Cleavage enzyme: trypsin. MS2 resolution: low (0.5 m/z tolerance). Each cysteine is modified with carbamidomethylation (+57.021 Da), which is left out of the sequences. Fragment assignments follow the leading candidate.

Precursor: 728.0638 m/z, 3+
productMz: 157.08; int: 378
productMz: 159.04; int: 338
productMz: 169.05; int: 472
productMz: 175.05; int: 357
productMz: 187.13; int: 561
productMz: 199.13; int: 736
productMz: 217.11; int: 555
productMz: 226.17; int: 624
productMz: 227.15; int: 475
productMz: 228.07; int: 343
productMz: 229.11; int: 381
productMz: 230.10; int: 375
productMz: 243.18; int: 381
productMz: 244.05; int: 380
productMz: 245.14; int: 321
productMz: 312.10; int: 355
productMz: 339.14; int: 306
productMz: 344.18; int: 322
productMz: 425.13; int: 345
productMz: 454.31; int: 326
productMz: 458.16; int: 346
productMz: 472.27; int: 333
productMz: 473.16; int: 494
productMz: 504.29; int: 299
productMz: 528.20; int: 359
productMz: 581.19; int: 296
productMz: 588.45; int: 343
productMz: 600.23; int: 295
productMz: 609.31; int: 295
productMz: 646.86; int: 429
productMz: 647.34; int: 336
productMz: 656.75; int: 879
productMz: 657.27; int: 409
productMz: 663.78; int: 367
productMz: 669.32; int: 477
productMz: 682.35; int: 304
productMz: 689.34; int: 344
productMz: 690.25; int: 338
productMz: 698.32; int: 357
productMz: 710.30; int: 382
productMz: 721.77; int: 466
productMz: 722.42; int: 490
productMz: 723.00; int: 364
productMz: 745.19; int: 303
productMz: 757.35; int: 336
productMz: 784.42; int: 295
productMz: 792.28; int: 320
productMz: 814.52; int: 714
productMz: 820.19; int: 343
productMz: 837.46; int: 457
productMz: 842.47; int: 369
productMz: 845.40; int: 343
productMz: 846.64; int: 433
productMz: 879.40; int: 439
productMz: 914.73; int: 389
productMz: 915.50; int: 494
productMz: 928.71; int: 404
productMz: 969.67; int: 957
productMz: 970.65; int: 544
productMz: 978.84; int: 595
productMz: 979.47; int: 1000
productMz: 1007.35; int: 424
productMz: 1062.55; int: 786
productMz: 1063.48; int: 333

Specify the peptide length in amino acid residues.
The peptide has 19 residues.

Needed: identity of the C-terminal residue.
Lysine, K.

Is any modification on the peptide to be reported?
The answer is no.

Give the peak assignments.
814.52 (y7), 915.50 (y8), 1062.55 (y9), 588.45 (y10(2+)), 757.35 (y13(2+)), 969.67 (y17(2+)), 669.32 (b6), 879.40 (b8), 504.29 (b9(2+)), 784.42 (b14(2+)), 217.11 (a2), 1063.48 (y9+i)

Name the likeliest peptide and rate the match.
LMSSHLPIQIFTKAFFSSK (prob. 99%)

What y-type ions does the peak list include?
y7, y8, y9, y10, y13 and y17.

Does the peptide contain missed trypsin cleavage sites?
Missed sites: 1, after K13.

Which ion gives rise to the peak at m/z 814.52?
m/z 814.52 corresponds to y7, i.e. the last 7 residues (KAFFSSK), charge 1+.

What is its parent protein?
Sulfotransferase 2B1 (SULT2B1, O00204), residues 121 to 139.